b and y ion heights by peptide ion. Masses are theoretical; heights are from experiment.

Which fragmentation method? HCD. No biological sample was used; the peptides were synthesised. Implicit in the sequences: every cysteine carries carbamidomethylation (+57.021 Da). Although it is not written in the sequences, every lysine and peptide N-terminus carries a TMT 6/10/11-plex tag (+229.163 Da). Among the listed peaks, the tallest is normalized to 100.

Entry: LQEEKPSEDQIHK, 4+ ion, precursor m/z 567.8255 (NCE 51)
257.17 34 y(2) 2+
343.25 32 b(1)
376.28 100 y(1)
471.31 26 b(2)
513.33 52 y(2)
543.83 24 b(5) 2+
592.36 1 b(6) 2+
600.36 25 b(3)
626.42 4 y(3)
635.87 2 b(7) 2+
700.40 4 b(8) 2+
729.40 24 b(4)
757.91 12 b(9) 2+

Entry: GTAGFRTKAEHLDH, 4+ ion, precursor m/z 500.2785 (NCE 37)
156.08 57 y(1)
271.10 17 y(2)
287.19 1 b(1)
384.19 3 y(3)
388.24 10 b(2)
410.24 2 b(6) 2+
426.60 1 b(8) 3+
450.27 2 b(9) 3+
459.28 3 b(3)
516.30 7 b(4)
521.25 1 y(4)
538.98 35 b(11) 3+
576.67 11 b(12) 3+
590.32 2 y(8) 2+
615.01 100 b(13) 3+
663.37 2 b(5)
739.43 3 b(10) 2+
807.96 6 b(11) 2+

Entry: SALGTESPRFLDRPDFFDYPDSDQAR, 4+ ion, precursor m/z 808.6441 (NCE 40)
175.12 53 y(1)
246.16 8 y(2)
317.20 19 b(1)
374.21 99 y(3)
388.24 29 b(2)
394.68 13 y(7) 2+
476.21 1 y(8) 2+
489.24 5 y(4)
501.32 24 b(3)
553.97 10 b(13) 3+
558.34 31 b(4)
564.81 9 b(9) 2+
576.27 100 y(5)
586.32 2 b(14) 3+
624.67 75 b(15) 3+
638.35 3 b(10) 2+
659.39 28 b(5)
673.69 3 b(16) 3+
691.30 21 y(6)
694.89 5 b(11) 2+
722.71 3 b(17) 3+
752.40 60 b(12) 2+
761.05 89 b(18) 3+
786.37 3 y(19) 3+
788.35 51 y(7)
815.41 16 b(19) 3+
830.45 3 b(13) 2+
847.76 2 b(20) 3+
864.88 13 y(14) 2+
875.47 19 b(7)
886.10 22 b(21) 3+
915.11 3 b(22) 3+
922.40 2 y(15) 2+
936.49 3 b(15) 2+
951.42 96 y(8)
953.45 22 b(23) 3+
978.94 3 y(16) 2+
1052.47 7 y(17) 2+
1066.44 16 y(9)
1083.56 2 b(17) 2+
1141.08 3 b(18) 2+
1213.51 10 y(10)
1360.58 27 y(11)
1503.80 2 b(12)
1572.66 7 y(13)

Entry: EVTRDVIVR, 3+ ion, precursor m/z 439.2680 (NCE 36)
175.12 90 y(1)
274.19 24 y(2)
358.22 14 b(4) 2+
359.21 55 b(1)
379.24 4 y(6) 2+
387.27 47 y(3)
415.73 100 b(5) 2+
429.76 7 y(7) 2+
458.28 52 b(2)
465.27 45 b(6) 2+
479.30 27 y(8) 2+
486.34 57 y(4)
521.81 42 b(7) 2+
559.33 24 b(3)
571.34 20 b(8) 2+
601.37 57 y(5)
830.46 4 b(5)
929.53 7 b(6)
1042.61 3 b(7)

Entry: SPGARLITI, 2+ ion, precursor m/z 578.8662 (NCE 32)
132.10 5 y(1)
233.15 41 y(2)
317.20 100 b(1)
346.23 1 y(3)
349.71 43 b(5) 2+
406.25 14 b(6) 2+
420.77 3 y(8) 2+
462.80 33 b(7) 2+
471.28 4 b(3)
513.32 43 b(8) 2+
542.31 7 b(4)
743.48 2 y(7)
840.53 59 y(8)
924.58 2 b(7)

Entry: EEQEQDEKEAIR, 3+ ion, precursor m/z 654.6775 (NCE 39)
175.12 95 y(1)
288.20 7 y(2)
359.21 14 b(1)
359.24 26 y(3)
423.27 25 y(5) 2+
487.80 100 y(6) 2+
545.31 6 y(7) 2+
609.34 20 y(8) 2+
616.31 25 b(3)
673.86 6 y(9) 2+
737.89 22 y(10) 2+
745.36 22 b(4)
802.41 48 y(11) 2+
837.91 27 b(10) 2+
845.54 2 y(5)
873.42 5 b(5)
894.46 27 b(11) 2+
974.58 3 y(6)
988.44 24 b(6)
1089.61 2 y(7)
1117.48 5 b(7)
1217.67 1 y(8)
1346.71 1 y(9)

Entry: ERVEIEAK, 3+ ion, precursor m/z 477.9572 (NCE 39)
224.16 3 y(2) 2+
258.16 34 b(2) 2+
307.69 4 b(3) 2+
359.21 10 b(1)
372.22 60 b(4) 2+
376.28 49 y(1)
428.76 9 b(5) 2+
447.31 100 y(2)
493.28 41 b(6) 2+
515.31 6 b(2)
528.80 10 b(7) 2+
537.33 13 y(7) 2+
576.36 78 y(3)
614.38 3 b(3)
689.44 28 y(4)
743.42 9 b(4)
818.48 7 y(5)
856.51 3 b(5)
917.55 6 y(6)
985.55 10 b(6)
1056.59 5 b(7)

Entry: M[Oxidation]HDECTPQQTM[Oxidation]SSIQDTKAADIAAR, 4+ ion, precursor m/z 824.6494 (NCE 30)
175.12 10 y(1)
379.67 30 b(4) 2+
430.28 30 y(4)
459.69 30 b(5) 2+
510.21 20 b(6) 2+
573.35 20 y(9) 2+
622.77 30 b(8) 2+
629.29 10 b(3)
630.86 10 y(10) 2+
686.79 20 b(9) 2+
694.89 30 y(11) 2+
751.43 20 y(12) 2+
758.33 10 b(4)
759.73 100 y(19) 3+
793.41 40 y(20) 3+
794.95 20 y(13) 2+
838.46 50 y(14) 2+
911.98 50 y(15) 2+
918.36 20 b(5)
962.50 80 y(16) 2+
1019.41 70 b(6)
1026.53 60 y(17) 2+
1090.56 20 y(18) 2+
1139.09 50 y(19) 2+
1244.52 10 b(8)

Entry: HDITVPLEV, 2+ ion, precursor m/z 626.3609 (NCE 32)
118.09 2 y(1)
247.13 11 y(2)
348.70 10 b(4) 2+
360.21 4 y(3)
367.23 5 b(1)
398.23 12 b(5) 2+
446.76 11 b(6) 2+
457.27 52 y(4)
482.26 14 b(2)
503.30 2 b(7) 2+
556.33 1 y(5)
567.82 1 b(8) 2+
595.34 14 b(3)
696.39 50 b(4)
795.46 100 b(5)
892.51 2 b(6)
1005.59 12 b(7)
1134.64 2 b(8)

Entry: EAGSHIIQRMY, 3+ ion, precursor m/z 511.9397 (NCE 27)
182.08 10 y(1)
355.69 3 y(5) 2+
356.18 79 b(5) 2+
359.21 2 b(1)
412.23 3 y(6) 2+
412.73 26 b(6) 2+
469.27 6 b(7) 2+
480.76 8 y(7) 2+
487.27 6 b(3)
574.30 42 b(4)
588.30 4 y(10) 2+
597.28 31 y(4)
676.87 11 b(10) 2+
710.37 100 y(5)
711.36 60 b(5)
823.45 49 y(6)
824.45 19 b(6)

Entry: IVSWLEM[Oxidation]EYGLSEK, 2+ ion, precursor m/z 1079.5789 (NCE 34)
343.25 94 b(1)
376.28 65 y(1)
442.32 100 b(2)
505.32 25 y(2)
529.35 58 b(3)
592.35 55 y(3)
705.43 14 y(4)
715.43 49 b(4)
762.46 54 y(5)
828.52 52 b(5)
925.52 37 y(6)
957.56 42 b(6)
1054.56 17 y(7)
1104.60 5 b(7)
1201.60 7 y(8)
1233.64 10 b(8)
1330.64 10 y(9)
1396.70 8 b(9)
1443.72 8 y(10)
1629.80 4 y(11)
1653.84 7 b(12)

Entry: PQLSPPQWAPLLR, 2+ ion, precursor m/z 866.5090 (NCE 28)
175.12 40 y(1)
455.28 20 b(2)
568.37 60 b(3)
569.38 20 y(5)
655.40 100 b(4)
1077.62 60 y(9)
1164.65 20 y(10)